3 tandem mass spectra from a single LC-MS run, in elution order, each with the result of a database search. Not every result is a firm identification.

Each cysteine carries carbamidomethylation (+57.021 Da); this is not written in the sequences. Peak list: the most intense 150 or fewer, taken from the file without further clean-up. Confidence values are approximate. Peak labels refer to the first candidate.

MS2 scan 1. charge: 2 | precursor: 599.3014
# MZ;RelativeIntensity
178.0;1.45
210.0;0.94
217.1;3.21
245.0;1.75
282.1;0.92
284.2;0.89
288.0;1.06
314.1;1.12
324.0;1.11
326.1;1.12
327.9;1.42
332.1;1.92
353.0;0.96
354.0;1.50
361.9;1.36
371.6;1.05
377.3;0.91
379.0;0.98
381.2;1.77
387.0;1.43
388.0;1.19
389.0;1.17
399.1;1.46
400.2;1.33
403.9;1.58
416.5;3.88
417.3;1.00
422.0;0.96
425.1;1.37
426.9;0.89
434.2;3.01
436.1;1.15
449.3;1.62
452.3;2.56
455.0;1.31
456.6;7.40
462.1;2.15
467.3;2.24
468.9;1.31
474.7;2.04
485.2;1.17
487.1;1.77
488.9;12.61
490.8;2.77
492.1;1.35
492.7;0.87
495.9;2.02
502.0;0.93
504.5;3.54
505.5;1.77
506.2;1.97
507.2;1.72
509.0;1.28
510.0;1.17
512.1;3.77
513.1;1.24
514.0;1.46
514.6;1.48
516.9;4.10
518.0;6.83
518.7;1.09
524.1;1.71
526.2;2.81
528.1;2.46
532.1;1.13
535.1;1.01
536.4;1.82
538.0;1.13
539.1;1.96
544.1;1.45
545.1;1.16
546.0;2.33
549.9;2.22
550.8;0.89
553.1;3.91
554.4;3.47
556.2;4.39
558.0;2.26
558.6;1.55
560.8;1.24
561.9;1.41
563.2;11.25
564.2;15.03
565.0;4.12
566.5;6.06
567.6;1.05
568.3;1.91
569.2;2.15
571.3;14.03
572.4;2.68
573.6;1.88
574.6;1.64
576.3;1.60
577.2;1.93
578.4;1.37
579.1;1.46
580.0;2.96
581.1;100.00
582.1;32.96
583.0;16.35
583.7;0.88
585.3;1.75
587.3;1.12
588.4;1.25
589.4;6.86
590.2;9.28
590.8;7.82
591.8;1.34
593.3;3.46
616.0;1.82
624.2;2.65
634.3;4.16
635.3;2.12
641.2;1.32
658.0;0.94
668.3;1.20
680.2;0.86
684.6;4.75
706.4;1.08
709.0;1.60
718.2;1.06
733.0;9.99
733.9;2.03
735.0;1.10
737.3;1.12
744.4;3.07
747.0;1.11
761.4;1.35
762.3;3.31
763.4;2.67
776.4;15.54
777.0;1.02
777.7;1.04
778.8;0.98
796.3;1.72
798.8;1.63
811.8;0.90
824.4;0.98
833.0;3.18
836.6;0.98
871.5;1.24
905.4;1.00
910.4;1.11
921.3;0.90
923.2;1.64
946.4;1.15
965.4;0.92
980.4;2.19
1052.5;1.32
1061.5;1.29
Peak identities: b2 (217.1), y4 (462.1), y10²⁺ (490.8), y5 or b6 (563.2), y8-H2O (744.4), y8 (762.3), y10 (980.4)
Candidate: TDAFGAATTSVR picked at isotope +1 [leaning, 65%]
Measured neutral mass: 1196.588 Da (M+1 peak)

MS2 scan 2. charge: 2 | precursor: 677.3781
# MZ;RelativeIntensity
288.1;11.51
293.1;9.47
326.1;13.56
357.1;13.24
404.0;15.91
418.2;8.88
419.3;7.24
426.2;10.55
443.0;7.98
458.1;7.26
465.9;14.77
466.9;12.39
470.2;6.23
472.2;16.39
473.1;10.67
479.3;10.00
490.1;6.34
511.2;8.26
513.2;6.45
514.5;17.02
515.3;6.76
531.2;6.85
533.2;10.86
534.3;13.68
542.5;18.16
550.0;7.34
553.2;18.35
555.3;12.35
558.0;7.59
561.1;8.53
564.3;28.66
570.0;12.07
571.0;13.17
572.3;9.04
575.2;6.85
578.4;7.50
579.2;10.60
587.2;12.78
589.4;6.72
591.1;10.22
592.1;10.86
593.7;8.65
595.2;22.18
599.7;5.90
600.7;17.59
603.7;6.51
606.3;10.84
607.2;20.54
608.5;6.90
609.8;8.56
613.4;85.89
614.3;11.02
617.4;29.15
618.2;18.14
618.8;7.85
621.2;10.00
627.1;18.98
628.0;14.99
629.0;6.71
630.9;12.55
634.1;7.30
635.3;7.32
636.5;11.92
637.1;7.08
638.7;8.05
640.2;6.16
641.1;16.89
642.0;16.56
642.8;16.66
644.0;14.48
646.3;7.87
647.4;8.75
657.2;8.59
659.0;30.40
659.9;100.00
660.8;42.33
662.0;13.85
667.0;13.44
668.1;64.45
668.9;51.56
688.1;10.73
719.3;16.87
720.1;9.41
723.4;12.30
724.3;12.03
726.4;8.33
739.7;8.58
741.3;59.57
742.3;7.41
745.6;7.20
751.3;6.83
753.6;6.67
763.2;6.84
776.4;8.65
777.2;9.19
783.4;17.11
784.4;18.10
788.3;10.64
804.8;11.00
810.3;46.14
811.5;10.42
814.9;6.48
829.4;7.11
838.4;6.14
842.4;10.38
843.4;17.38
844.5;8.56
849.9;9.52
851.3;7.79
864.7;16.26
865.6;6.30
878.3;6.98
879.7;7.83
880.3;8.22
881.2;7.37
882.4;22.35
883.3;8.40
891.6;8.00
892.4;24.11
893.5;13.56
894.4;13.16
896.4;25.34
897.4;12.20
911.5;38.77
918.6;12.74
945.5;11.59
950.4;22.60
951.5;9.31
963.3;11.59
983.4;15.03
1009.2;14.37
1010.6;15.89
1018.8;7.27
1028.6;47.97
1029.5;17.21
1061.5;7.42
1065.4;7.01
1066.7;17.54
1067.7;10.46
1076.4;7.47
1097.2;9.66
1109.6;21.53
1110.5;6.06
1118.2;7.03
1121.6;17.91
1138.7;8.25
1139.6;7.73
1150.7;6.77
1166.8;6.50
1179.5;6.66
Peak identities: y2 (288.1), b4-H2O (326.1), b5-NH3 (426.2), b6-H2O (553.2), y5 (613.4), y5 iso1 (614.3), p-H2O²⁺ (668.1), b8-H2O (723.4), y6 (726.4), b8 (741.3), b8 iso1 (742.3), y7 (783.4), b9 (838.4), y8 (911.5), y9 (1010.6), y11 (1138.7), b12 (1179.5)
Candidate: SQGAVQGLPIDLR [confident, 99%]
Theoretical neutral mass: 1352.7412 Da
Measured neutral mass: 1352.742 Da

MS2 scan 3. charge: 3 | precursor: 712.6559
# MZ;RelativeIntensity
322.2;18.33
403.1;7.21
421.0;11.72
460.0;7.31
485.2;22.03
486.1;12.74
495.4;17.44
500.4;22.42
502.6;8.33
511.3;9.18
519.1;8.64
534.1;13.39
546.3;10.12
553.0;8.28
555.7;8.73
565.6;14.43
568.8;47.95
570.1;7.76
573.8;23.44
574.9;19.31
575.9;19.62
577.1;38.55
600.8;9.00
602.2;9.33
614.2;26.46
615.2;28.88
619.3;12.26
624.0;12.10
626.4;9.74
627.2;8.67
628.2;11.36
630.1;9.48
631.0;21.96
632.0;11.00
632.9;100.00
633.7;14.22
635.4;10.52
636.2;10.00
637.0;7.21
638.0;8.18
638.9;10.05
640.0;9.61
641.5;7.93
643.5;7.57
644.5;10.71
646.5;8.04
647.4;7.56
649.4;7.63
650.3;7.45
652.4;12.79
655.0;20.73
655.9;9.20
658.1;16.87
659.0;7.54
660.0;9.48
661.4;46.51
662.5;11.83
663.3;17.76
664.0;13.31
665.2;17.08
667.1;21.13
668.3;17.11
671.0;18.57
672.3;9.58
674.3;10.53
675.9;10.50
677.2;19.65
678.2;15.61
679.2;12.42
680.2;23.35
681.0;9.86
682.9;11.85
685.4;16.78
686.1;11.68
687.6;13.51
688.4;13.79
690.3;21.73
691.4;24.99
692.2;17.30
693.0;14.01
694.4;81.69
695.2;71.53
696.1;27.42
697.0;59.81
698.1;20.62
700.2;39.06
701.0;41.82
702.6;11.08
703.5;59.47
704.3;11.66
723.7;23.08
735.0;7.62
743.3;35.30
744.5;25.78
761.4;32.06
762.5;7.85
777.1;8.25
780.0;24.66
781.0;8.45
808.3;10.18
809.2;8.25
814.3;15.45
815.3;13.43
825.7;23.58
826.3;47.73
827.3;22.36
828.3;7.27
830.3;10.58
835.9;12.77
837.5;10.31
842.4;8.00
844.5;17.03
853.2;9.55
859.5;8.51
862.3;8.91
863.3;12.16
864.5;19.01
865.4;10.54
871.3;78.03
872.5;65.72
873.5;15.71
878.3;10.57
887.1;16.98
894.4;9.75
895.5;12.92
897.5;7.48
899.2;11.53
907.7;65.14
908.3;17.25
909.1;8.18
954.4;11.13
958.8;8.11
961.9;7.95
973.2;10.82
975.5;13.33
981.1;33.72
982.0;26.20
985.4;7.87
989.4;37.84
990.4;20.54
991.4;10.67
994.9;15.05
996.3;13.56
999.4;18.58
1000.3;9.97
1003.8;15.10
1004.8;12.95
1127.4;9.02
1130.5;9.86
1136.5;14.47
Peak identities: y2 (322.2), y3 (485.2), y8²⁺ (500.4), b8²⁺ (568.8), y9²⁺ (573.8), y4 (614.2), b9²⁺ (632.9), b10²⁺ (661.4), b5 (663.3), b11²⁺ (697.0), y5 (743.3), b12²⁺ (761.4), b6-H2O (808.3), y6 (814.3), b6 (826.3), b6 iso1 (827.3), y7 (871.3), b14²⁺ (907.7), b15²⁺ (981.1), b7 (989.4), b7 iso1 (990.4), y8 (999.4), y8 iso1 (1000.3), b8 (1136.5)
Candidate: DRLDYYYFQGAEEYFR picked at isotope +1 [confident, 99%]
Theoretical neutral mass: 2133.9432 Da
Measured neutral mass: 2134.946 Da (M+1 peak)

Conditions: Proteins were cut into peptides with trypsin. Fragmentation method: CID. Expect fragment mass errors of up to 0.5 m/z.